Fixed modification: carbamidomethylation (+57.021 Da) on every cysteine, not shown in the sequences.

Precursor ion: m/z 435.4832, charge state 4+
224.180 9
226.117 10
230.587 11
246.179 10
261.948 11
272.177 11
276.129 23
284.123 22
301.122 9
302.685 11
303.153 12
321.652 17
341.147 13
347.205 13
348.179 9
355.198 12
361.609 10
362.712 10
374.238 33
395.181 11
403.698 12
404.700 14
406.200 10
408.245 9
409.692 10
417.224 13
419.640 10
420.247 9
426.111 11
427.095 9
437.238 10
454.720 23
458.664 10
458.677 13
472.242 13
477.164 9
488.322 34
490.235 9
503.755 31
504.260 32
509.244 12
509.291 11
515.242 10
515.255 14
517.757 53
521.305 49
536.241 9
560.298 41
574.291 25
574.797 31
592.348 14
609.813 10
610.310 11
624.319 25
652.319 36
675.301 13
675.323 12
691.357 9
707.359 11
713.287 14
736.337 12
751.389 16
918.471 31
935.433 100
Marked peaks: {"b2-H2O": 226.117, "y2": 246.179, "PGE internal": 284.123, "b3-H2O": 341.147, "y4": 374.238, "b7-NH3 2+": 395.181, "b7 2+": 403.698, "b9-NH3 2+": 509.244, "b4": 515.255, "b9 2+": 517.757, "y5": 521.305, "b10 2+": 574.291, "b10 2+ M+1": 574.797, "y6": 592.348, "b11 2+": 609.813, "b11 2+ M+1": 610.310, "a5": 624.319, "b5": 652.319, "b8": 935.433}
Proposed sequence: DKDRHPGEVLAFAGVK - strong
Modified residues: none
Chemical formula: C77H123N23O23
Calculated monoisotopic mass: 1737.9162 Da
Mass error: -7.2 ppm
Bond coverage: 9 of 15
Protein match: Methyltransferase (CCNA_01415, A0A0H3C813)
Location: 59-74
Stretches of unproven order: D1-R4, P6-G7, A13-G14, V15-K16

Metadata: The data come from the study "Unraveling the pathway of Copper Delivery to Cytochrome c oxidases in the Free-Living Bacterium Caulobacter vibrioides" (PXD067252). Biological source: Caulobacter vibrioides NA1000. Conditions of this sample: strain: NA1000; material: whole cells. Digest: trypsin. For these measurements the instrument was timsTOF Pro.